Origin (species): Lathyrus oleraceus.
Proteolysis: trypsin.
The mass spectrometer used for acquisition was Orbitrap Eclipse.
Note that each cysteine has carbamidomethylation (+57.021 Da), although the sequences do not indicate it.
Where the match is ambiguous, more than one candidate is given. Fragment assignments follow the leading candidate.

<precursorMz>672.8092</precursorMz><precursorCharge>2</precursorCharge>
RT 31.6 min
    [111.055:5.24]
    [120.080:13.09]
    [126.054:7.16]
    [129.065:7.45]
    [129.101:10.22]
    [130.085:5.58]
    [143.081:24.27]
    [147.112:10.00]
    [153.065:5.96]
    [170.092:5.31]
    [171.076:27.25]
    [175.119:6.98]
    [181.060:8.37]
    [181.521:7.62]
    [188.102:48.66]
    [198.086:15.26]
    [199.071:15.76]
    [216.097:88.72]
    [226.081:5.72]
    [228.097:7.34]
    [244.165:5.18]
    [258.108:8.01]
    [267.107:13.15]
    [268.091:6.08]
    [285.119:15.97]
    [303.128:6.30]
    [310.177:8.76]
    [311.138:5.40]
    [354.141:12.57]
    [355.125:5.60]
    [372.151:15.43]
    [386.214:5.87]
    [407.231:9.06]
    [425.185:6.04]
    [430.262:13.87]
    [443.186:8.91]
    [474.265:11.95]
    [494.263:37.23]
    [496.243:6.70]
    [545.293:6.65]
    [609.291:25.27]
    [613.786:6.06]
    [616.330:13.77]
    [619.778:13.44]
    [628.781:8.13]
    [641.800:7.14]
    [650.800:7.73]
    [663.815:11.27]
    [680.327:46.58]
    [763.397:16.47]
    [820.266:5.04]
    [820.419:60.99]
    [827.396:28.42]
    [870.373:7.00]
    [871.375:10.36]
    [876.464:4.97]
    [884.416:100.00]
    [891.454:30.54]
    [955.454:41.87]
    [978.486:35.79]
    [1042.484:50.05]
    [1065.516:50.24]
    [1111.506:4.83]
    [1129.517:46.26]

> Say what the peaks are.
immonium F = 120.080 | int AG = 129.065 | y1-H2O = 129.101 | y1-NH3 = 130.085 | y1 = 147.112 | a2 = 188.102 | b2-H2O = 198.086 | b2-NH3 = 199.071 | b2 = 216.097 | b3-H2O = 285.119 | b3 = 303.128 | b4-H2O = 372.151 | y3 = 407.231 | y4-CH4SO = 430.262 | b5-H2O = 443.186 | y4 = 494.263 | y5-CH4SO = 545.293 | y5 = 609.291 | y6-CH4SO = 616.330 | y6 = 680.327 | y7-CH4SO = 763.397 | y8-CH4SO = 820.419 | y7 = 827.396 | y8 = 884.416 | y9-CH4SO = 891.454 | y9 = 955.454 | y10-CH4SO = 978.486 | y10 = 1042.484 | y11-CH4SO = 1065.516 | y11-H2O = 1111.506 | y11 = 1129.517

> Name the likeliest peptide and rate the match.
NTSSAGFADSM[+15.9949]LK, 0.99